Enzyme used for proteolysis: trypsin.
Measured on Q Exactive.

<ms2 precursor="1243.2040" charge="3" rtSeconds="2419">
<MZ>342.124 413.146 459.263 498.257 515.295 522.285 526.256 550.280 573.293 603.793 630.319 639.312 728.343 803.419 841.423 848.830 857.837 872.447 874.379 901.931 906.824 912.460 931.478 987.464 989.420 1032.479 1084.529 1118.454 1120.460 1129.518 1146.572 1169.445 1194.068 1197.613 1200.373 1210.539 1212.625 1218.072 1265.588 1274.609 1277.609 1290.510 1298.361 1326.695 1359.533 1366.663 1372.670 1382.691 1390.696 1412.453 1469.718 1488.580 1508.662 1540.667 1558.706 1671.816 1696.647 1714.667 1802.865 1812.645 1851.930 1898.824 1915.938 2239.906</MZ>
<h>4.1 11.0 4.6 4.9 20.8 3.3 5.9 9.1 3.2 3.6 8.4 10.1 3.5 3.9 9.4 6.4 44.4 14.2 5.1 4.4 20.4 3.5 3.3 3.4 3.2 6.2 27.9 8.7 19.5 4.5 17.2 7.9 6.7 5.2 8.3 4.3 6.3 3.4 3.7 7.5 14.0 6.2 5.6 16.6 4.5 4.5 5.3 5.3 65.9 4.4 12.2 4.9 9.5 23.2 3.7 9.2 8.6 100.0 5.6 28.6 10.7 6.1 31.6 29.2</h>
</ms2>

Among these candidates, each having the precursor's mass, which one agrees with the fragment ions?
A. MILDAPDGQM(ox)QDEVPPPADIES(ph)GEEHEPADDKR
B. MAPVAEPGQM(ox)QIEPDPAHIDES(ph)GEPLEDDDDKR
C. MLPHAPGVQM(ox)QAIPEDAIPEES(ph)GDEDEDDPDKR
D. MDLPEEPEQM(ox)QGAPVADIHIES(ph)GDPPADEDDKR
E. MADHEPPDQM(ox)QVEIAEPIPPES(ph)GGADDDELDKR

Selected: C, MLPHAPGVQM(ox)QAIPEDAIPEES(ph)GDEDEDDPDKR.

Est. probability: 90%
Ions assigned:
* 1714.667 = y(15)-H3PO4
* 1390.696 = b(13)
* 857.837 = y(15)-H3PO4^2
* 1915.938 = b(18)
* 2239.906 = y(20)-H3PO4
* 1812.645 = y(15)
* 1540.667 = y(28)-H3PO4^2
* 515.295 = y(4)
* 906.824 = y(15)^2
* 1120.460 = y(20)-H3PO4^2
* 1326.695 = b(13)-CH4SO
* 1277.609 = b(12)
* 1469.718 = b(14)-H2O
* 1851.930 = b(18)-CH4SO
* 639.312 = b(12)^2
* 550.280 = b(5)
* 1118.454 = y(9)
* 630.319 = y(5)
* 1169.445 = y(20)^2
* 1290.510 = y(11)
* 1802.865 = b(17)
* 1372.670 = b(13)-H2O
* 874.379 = y(7)
* 1488.580 = y(13)-H3PO4
* 1359.533 = y(12)-H3PO4
* 901.931 = b(17)^2
* 1210.539 = prec-H3PO4^3
* 803.419 = b(8)
* 603.793 = b(11)^2
* 522.285 = a(5)
* 931.478 = b(9)
* 989.420 = y(8)